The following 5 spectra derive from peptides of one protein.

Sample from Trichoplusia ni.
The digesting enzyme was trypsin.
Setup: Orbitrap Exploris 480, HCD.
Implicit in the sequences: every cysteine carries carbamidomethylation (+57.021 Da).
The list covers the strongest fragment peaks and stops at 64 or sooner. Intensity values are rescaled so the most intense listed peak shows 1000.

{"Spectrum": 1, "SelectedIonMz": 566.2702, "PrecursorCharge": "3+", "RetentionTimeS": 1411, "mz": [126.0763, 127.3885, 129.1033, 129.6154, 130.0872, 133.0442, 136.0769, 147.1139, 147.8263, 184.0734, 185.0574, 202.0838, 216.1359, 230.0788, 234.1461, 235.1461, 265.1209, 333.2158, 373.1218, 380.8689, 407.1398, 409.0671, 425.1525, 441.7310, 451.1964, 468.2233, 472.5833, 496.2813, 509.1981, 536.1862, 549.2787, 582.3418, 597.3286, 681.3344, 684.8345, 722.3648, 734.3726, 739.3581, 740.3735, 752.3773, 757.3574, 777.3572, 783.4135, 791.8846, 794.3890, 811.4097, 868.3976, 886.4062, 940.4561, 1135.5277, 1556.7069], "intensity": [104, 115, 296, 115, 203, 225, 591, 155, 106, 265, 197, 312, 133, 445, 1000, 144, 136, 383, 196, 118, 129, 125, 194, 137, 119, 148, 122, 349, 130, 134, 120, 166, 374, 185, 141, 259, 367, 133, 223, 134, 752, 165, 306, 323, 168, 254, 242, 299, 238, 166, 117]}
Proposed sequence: NDVRPASAECTYVSK
Probability: 0.99
Other candidates: none found
Fragment annotation: y1-H2O = 129.1033, y1-NH3 = 130.0872, Imm-C(cam) = 133.0442, Imm-Y = 136.0769, y1 = 147.1139, a2 = 202.0838, y2-H2O = 216.1359, b2 = 230.0788, y2 = 234.1461, TY internal = 265.1209, y3 = 333.2158, CTY-H2O internal = 407.1398, CTY internal = 425.1525, b4-NH3 = 468.2233, y4 = 496.2813, y5 = 597.3286, y12(2+) = 684.8345, b7-H2O = 722.3648, y13(2+) = 734.3726, b7 = 740.3735, y6 = 757.3574, a8 = 783.4135, y14(2+) = 791.8846, b8-NH3 = 794.3890, b8 = 811.4097, y7-H2O = 868.3976, y7 = 886.4062, b9 = 940.4561

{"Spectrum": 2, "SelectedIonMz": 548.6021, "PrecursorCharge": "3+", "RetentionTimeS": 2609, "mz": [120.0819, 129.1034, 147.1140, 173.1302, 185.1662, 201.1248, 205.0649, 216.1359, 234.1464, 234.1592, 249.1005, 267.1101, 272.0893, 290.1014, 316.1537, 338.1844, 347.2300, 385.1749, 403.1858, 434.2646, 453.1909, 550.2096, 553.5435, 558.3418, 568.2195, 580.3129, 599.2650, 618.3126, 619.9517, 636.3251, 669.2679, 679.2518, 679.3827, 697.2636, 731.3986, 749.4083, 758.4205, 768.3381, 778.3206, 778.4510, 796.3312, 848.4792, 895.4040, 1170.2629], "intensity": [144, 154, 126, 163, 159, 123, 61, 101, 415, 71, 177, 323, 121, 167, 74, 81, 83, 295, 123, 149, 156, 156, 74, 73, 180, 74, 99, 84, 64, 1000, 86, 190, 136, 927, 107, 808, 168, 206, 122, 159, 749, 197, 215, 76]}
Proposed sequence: EHWDEVVLSDSISK
Probability: 0.99
Other candidates: none found
Fragment annotation: y1-H2O = 129.1034, y1 = 147.1140, LS-CO internal = 173.1302, LS internal = 201.1248, y2-H2O = 216.1359, y2 = 234.1464, b2-H2O = 249.1005, b2 = 267.1101, SDS-H2O internal = 272.0893, SDS internal = 290.1014, LSD internal = 316.1537, y3 = 347.2300, LSDS internal = 403.1858, y4 = 434.2646, b3 = 453.1909, b4-H2O = 550.2096, b4 = 568.2195, y6-H2O = 618.3126, y6 = 636.3251, a5 = 669.2679, b5-H2O = 679.2518, b5 = 697.2636, y7-H2O = 731.3986, y7 = 749.4083, a6 = 768.3381, b6-H2O = 778.3206, b6 = 796.3312, y8 = 848.4792, b7 = 895.4040

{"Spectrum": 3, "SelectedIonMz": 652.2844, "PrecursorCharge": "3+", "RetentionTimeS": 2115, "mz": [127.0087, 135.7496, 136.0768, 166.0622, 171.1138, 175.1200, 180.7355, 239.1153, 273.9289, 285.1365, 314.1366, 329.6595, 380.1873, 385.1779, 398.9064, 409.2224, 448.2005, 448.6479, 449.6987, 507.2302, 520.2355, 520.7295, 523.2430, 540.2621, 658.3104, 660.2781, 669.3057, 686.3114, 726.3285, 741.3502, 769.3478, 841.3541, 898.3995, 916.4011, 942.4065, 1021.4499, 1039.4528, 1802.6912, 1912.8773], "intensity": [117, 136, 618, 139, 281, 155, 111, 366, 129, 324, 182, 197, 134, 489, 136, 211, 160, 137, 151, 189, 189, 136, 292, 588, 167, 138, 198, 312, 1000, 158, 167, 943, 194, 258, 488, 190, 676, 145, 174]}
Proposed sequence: THFHYTEPTDGEMSFR
Probability: 0.99
Other candidates: none found
Fragment annotation: Imm-Y = 136.0768, y1 = 175.1200, b2 = 239.1153, HF internal = 285.1365, PTD internal = 314.1366, b6-H2O(2+) = 385.1779, y3 = 409.2224, FHY internal = 448.2005, b7-H2O(2+) = 449.6987, b8(2+) = 507.2302, y9(2+) = 520.2355, b4 = 523.2430, y4 = 540.2621, a5 = 658.3104, y5 = 669.3057, b5 = 686.3114, y6 = 726.3285, b6-H2O = 769.3478, y7 = 841.3541, b7 = 916.4011, y8 = 942.4065, y9-H2O = 1021.4499, y9 = 1039.4528

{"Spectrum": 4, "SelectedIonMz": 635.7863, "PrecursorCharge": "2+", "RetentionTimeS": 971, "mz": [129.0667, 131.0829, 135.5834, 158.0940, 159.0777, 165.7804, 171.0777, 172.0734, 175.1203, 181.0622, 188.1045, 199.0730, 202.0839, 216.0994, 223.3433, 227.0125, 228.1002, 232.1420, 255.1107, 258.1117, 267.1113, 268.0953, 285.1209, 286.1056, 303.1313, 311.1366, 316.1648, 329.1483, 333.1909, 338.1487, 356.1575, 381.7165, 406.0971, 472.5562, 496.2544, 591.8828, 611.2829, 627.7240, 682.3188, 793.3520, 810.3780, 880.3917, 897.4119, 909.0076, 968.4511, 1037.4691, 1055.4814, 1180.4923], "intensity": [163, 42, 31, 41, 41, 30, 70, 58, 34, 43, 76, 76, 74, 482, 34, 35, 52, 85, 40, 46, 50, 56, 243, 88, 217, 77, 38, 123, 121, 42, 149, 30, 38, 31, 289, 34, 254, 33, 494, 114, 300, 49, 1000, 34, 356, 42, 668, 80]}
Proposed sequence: TNSASQADYTGR
Probability: 0.99
Other candidates: none found
Fragment annotation: SA-CO internal = 131.0829, y1-NH3 = 158.0940, SA internal = 159.0777, y1 = 175.1203, a2 = 188.1045, b2-NH3 = 199.0730, NS internal = 202.0839, b2 = 216.0994, y2 = 232.1420, b3-H2O = 285.1209, b3-NH3 = 286.1056, b3 = 303.1313, y3-NH3 = 316.1648, y3 = 333.1909, b4-H2O = 356.1575, y4 = 496.2544, y5 = 611.2829, y6 = 682.3188, y7-NH3 = 793.3520, y7 = 810.3780, y8-NH3 = 880.3917, y8 = 897.4119, y9 = 968.4511, y10-H2O = 1037.4691, y10 = 1055.4814

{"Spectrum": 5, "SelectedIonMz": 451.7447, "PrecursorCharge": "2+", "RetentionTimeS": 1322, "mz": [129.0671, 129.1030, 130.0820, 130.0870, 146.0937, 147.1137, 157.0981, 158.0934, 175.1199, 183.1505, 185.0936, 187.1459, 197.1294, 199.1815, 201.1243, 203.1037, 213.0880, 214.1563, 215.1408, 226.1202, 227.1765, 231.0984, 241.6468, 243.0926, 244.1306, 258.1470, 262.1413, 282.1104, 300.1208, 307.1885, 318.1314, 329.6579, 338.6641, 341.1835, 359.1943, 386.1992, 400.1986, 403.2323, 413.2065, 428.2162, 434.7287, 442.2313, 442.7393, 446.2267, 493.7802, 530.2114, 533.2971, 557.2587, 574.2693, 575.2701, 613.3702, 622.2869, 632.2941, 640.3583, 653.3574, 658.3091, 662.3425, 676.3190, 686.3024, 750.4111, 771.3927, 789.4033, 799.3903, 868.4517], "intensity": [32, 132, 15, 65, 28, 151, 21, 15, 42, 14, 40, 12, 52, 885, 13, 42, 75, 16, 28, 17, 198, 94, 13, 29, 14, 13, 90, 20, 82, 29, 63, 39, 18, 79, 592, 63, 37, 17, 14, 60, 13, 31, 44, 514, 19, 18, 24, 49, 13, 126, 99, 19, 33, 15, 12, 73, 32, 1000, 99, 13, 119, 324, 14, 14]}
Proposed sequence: LLTESPDK
Probability: 0.99
Other candidates: none found
Fragment annotation: y1-H2O = 129.1030, y1-NH3 = 130.0870, y1 = 147.1137, SP-CO internal = 157.0981, SP internal = 185.0936, LT-CO internal = 187.1459, LT-H2O internal = 197.1294, a2 = 199.1815, TE-CO internal = 203.1037, PD internal = 213.0880, LT internal = 215.1408, b2 = 227.1765, TE internal = 231.0984, y2-H2O = 244.1306, y2 = 262.1413, SPD-H2O internal = 282.1104, SPD internal = 300.1208, TES internal = 318.1314, y6-H2O(2+) = 329.6579, y6(2+) = 338.6641, y3-H2O = 341.1835, y3 = 359.1943, y7-H2O(2+) = 386.1992, y4-H2O = 428.2162, parent-H2O(2+) = 442.7393, y4 = 446.2267, y5-H2O = 557.2587, y5 = 575.2701, y6-H2O = 658.3091, y6 = 676.3190, y7-H2O = 771.3927, y7 = 789.4033

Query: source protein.
Tight junction protein ZO-1-like isoform X1 (LOC113499368, A0A7E5W4N3).